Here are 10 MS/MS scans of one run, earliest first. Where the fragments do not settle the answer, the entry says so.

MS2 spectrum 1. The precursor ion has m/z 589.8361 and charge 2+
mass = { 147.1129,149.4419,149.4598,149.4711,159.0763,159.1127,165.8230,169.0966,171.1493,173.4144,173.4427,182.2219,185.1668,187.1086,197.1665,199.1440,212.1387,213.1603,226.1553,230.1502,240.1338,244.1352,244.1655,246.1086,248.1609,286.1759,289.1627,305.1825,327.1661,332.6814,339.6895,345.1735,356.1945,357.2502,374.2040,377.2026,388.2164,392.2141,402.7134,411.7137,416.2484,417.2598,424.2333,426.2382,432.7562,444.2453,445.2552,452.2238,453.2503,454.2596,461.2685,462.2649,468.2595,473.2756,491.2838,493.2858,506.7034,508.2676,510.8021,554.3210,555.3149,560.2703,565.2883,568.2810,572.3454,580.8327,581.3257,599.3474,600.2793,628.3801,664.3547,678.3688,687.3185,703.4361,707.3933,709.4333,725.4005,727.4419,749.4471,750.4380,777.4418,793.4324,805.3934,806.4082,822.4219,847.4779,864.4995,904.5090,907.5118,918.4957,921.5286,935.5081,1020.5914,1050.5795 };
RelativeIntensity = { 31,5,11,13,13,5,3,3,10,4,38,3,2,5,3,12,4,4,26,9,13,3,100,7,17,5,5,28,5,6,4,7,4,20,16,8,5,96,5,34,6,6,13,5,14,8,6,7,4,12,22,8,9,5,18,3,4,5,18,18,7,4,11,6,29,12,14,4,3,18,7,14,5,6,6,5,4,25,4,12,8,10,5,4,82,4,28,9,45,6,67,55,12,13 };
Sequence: ASVGHVRDLPK
Probability correct: 99%
Mods: none
Mass error: +0.8 ppm
Taxon: Clostridioides difficile
Interpreted peaks: 147.1129 (y1+), 244.1655 (y2+), 357.2502 (y3+), 628.3801 (y5+), 727.4419 (y6+), 864.4995 (y7+), 432.7562 (y7++), 921.5286 (y8+), 461.2685 (y8++), 1020.5914 (y9+), 510.8021 (y9++), 554.3210 (y10++), 159.0763 (b2+), 452.2238 (b5+), 707.3933 (b7+), 822.4219 (b8+), 411.7137 (b8++), 935.5081 (b9+), 468.2595 (b9++), 226.1553 (y2-H2O+), 454.2596 (y4-H2O+), 709.4333 (y6-H2O+), 847.4779 (y7-NH3+), 904.5090 (y8-NH3+), 240.1338 (b3-H2O+), 805.3934 (b8-NH3+), 402.7134 (b8-H2O++), 508.2676 (b10-NH3++), 230.1502 (a3+), 424.2333 (a5+), 907.5118 (a9+), 580.8327 (precursor-H2O++), 581.3257 (precursor-NH3++), 159.1127 (int SV-CO), 169.0966 (int SV-H2O), 187.1086 (int SV)

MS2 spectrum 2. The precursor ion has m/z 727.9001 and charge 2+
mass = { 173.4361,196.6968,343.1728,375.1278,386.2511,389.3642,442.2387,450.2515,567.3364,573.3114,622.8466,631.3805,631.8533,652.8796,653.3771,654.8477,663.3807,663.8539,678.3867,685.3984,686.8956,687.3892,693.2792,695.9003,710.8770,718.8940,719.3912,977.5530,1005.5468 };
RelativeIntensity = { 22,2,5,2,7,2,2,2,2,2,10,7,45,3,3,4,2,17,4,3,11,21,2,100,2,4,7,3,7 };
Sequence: EGRIHILGEM(ox)RK
Probability correct: 90%
Mods: oxidation on M10
Mass error: +2.3 ppm
Taxon: Clostridioides difficile
Interpreted peaks: 450.2515 (y3+), 663.3807 (y11++), 343.1728 (b3+), 1005.5468 (b9+), 654.8477 (b11++), 386.2511 (y3-CH4SO+), 685.3984 (y6-CH4SO+), 631.3805 (y11-CH4SO++), 977.5530 (a9+), 695.9003 (precursor-CH4SO++), 718.8940 (precursor-H2O++), 719.3912 (precursor-NH3++)

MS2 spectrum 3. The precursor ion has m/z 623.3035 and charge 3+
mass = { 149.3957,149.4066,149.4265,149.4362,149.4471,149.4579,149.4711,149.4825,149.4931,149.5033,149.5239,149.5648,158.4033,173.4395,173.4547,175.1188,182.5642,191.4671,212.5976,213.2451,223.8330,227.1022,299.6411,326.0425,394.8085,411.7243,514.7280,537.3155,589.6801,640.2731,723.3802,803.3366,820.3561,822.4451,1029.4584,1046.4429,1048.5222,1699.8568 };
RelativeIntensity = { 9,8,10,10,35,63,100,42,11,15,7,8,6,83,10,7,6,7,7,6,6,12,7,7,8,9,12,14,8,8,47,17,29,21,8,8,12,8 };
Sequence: QADREGYPEVGEAYKR
Probability correct: 90%
Mods: none
Mass error: +1.4 ppm
Taxon: Clostridioides difficile
Interpreted peaks: 175.1188 (y1+), 537.3155 (y4+), 723.3802 (y6+), 822.4451 (y7+), 411.7243 (y7++), 1048.5222 (y9+), 820.3561 (b7+), 1046.4429 (b9+), 640.2731 (b6-NH3+), 803.3366 (b7-NH3+), 514.7280 (b9-H2O++)

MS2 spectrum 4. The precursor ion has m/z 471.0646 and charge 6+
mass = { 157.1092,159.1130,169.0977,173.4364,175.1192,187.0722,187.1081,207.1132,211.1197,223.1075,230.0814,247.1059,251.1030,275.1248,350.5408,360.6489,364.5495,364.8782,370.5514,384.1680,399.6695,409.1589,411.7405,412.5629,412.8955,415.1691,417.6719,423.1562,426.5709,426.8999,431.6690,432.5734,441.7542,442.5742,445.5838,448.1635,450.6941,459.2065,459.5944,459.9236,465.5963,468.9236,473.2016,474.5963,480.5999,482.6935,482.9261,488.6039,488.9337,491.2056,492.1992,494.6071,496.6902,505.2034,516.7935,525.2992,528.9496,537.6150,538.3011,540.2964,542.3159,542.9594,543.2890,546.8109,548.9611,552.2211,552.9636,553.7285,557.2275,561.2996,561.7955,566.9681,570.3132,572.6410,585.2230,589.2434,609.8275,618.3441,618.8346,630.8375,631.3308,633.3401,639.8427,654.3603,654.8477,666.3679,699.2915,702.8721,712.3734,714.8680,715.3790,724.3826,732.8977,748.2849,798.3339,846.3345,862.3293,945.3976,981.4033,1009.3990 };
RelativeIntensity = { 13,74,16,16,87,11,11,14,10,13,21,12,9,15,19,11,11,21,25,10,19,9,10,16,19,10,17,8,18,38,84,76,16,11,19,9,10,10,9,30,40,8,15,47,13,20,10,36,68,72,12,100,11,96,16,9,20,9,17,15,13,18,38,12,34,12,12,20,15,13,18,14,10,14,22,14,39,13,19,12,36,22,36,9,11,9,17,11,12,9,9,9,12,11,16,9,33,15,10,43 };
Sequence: YM(ox)HHYNFPAYSVGEARPSRGPGRR
Probability correct: 99%
Mods: oxidation on M2
Mass error: +0.9 ppm
Taxon: Clostridioides difficile
Interpreted peaks: 175.1192 (y1+), 542.3159 (y5+), 441.7542 (y8++), 370.5514 (y10+++), 432.5734 (y12+++), 465.5963 (y13+++), 494.6071 (y14+++), 548.9611 (y15+++), 572.6410 (y16+++), 448.1635 (b3+), 585.2230 (b4+), 748.2849 (b5+), 862.3293 (b6+), 431.6690 (b6++), 1009.3990 (b7+), 505.2034 (b7++), 553.7285 (b8++), 589.2434 (b9++), 157.1092 (y1-H2O+), 546.8109 (y10-NH3++), 639.8427 (y12-NH3++), 732.8977 (y14-NH3++), 247.1059 (b2-CH4SO+), 384.1680 (b3-CH4SO+), 798.3339 (b6-CH4SO+), 423.1562 (b6-NH3++), 945.3976 (b7-CH4SO+), 496.6902 (b7-NH3++), 557.2275 (a4+), 981.4033 (a7+), 415.1691 (int HYN)

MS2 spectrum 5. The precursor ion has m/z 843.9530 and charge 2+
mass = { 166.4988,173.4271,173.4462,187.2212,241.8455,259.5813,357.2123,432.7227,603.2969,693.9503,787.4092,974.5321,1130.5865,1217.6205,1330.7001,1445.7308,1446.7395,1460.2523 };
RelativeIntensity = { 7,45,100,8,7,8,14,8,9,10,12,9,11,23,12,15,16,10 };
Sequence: IKDLSEDQVNELRK
Probability correct: 90%
Mods: none
Mass error: -2.0 ppm
Taxon: Clostridioides difficile
Interpreted peaks: 1130.5865 (y9+), 1217.6205 (y10+), 1330.7001 (y11+), 1445.7308 (y12+), 787.4092 (y13++), 357.2123 (b3+), 1446.7395 (y12+ M+1)

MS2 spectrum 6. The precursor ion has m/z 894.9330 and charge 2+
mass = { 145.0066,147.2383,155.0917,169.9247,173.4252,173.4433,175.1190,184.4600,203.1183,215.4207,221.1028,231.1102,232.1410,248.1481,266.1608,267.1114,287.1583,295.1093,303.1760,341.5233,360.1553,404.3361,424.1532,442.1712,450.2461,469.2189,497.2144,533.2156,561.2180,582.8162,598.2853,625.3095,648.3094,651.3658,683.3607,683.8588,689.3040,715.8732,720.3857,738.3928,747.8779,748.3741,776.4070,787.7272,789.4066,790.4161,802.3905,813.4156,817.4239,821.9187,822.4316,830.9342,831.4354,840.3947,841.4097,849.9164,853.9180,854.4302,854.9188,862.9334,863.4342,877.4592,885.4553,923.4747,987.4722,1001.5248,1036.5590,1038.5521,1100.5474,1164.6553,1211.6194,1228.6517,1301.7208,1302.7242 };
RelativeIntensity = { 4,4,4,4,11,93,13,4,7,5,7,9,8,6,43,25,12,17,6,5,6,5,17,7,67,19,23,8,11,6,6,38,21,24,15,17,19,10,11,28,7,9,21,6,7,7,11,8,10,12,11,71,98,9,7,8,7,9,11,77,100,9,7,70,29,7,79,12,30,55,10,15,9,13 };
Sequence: M(ox)FEHKIFKM(ox)DFAGR
Probability correct: 99%
Mods: oxidation on M1 and oxidation on M9
Mass error: +1.5 ppm
Taxon: Clostridioides difficile
Interpreted peaks: 175.1190 (y1+), 232.1410 (y2+), 303.1760 (y3+), 450.2461 (y4+), 840.3947 (y7+), 987.4722 (y8+), 1100.5474 (y9+), 1228.6517 (y10+), 683.3607 (y11++), 747.8779 (y12++), 295.1093 (b2+), 424.1532 (b3+), 561.2180 (b4+), 689.3040 (b5+), 802.3905 (b6+), 648.3094 (y6-CH4SO+), 776.4070 (y7-CH4SO+), 923.4747 (y8-CH4SO+), 1036.5590 (y9-CH4SO+), 1164.6553 (y10-CH4SO+), 1211.6194 (y10-NH3+), 231.1102 (b2-CH4SO+), 360.1553 (b3-CH4SO+), 497.2144 (b4-CH4SO+), 625.3095 (b5-CH4SO+), 738.3928 (b6-CH4SO+), 885.4553 (b7-CH4SO+), 267.1114 (a2+), 533.2156 (a4+), 862.9334 (precursor-CH4SO++), 683.8588 (y11++ M+1), 748.3741 (y12++ M+1), 863.4342 (precursor-CH4SO++ M+1)

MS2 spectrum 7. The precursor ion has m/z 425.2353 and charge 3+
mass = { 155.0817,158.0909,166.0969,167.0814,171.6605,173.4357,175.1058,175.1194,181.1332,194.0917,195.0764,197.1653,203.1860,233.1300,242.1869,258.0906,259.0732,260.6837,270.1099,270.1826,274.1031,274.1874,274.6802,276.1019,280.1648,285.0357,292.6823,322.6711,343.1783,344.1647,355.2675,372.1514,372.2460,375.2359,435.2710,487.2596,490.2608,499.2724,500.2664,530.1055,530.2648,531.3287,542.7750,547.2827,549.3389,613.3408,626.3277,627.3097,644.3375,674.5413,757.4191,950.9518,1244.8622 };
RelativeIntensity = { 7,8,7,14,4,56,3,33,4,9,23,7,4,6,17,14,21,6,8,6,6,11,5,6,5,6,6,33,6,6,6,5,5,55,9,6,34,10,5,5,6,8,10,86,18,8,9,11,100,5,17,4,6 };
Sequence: QM(ox)IKLPGDTVR
Probability correct: 99%
Mods: oxidation on M2
Mass error: -1.5 ppm
Taxon: Clostridioides difficile
Interpreted peaks: 175.1194 (y1+), 274.1874 (y2+), 375.2359 (y3+), 490.2608 (y4+), 547.2827 (y5+), 644.3375 (y6+), 322.6711 (y6++), 757.4191 (y7+), 276.1019 (b2+), 158.0909 (y1-NH3+), 530.2648 (y5-NH3+), 626.3277 (y6-H2O+), 627.3097 (y6-NH3+), 258.0906 (b2-H2O+), 259.0732 (b2-NH3+), 499.2724 (b4-H2O+), 613.3408 (b5-NH3+), 155.0817 (int PG), 242.1869 (int IK), 270.1099 (int PGD), 274.1031 (int GDT), 355.2675 (int IKL)

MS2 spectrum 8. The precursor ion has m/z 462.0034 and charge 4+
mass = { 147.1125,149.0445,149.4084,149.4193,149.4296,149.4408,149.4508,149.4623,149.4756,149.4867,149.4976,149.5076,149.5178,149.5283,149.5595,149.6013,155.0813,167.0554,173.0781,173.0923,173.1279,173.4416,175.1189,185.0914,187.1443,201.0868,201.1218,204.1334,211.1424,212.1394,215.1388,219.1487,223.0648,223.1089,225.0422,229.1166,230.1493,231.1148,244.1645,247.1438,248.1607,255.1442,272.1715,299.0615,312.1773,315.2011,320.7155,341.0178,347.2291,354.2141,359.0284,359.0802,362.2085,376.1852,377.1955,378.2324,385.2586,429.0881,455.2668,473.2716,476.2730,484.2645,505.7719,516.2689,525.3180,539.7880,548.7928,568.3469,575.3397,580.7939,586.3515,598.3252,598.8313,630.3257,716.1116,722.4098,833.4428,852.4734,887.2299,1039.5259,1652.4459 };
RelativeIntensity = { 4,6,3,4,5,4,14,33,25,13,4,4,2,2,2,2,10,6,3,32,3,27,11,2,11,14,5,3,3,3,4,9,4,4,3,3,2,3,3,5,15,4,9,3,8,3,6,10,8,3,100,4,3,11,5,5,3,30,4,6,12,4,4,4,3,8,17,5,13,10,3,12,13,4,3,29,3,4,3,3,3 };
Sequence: GSKVTIVEM(ox)EDRVIPR
Probability correct: 90%
Mods: oxidation on M9
Mass error: +1.0 ppm
Taxon: Clostridioides difficile
Interpreted peaks: 175.1189 (y1+), 272.1715 (y2+), 385.2586 (y3+), 320.7155 (y5++), 378.2324 (y6++), 516.2689 (y8++), 580.7939 (y9++), 630.3257 (y10++), 473.2716 (b5+), 586.3515 (b6+), 548.7928 (y9-CH4SO++), 598.3252 (y10-CH4SO++), 255.1442 (b3-H2O+), 354.2141 (b4-H2O+), 455.2668 (b5-H2O+), 568.3469 (b6-H2O+), 598.8313 (y10-CH4SO++ M+1)

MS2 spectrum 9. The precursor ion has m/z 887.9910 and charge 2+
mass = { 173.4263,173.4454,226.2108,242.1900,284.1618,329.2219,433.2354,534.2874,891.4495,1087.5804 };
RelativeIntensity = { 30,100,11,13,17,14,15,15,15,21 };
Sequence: LKSPVVM(ox)LGNSVTSAQK
Probability correct: 90%
Mods: oxidation on M7
Mass error: +0.9 ppm
Taxon: Clostridioides difficile
Interpreted peaks: 433.2354 (y4+), 534.2874 (y5+), 891.4495 (y9+), 242.1900 (b2+), 329.2219 (b3+), 284.1618 (int SPV)

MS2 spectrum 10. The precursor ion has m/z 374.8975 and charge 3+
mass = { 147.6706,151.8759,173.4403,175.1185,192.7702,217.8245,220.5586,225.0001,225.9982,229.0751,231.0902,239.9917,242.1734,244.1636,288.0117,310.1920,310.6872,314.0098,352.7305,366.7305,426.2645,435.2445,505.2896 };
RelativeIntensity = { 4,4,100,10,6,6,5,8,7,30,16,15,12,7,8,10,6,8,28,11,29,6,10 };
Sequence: unassigned

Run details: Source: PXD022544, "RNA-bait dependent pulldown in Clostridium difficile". The sample derives from Clostridioides difficile 630. RNA-binding proteins of Clostridium difficile strain 630 were captured from cell lysate with biotinylated bait RNAs on streptavidin beads and identified by mass spectrometry. Bait RNAs coupled to adaptor-biotin streptavidin Dynabeads M-270; lysate applied, washed, eluted with LDS sample buffer; LC-MS/MS on Orbitrap Fusion. Conditions of this sample: strain: 630; material: cell lysate; extract: RNA-bait pull-down eluate (streptavidin beads). The protease here was trypsin. The fragmentation method was HCD, and the measurements were made on Orbitrap Fusion.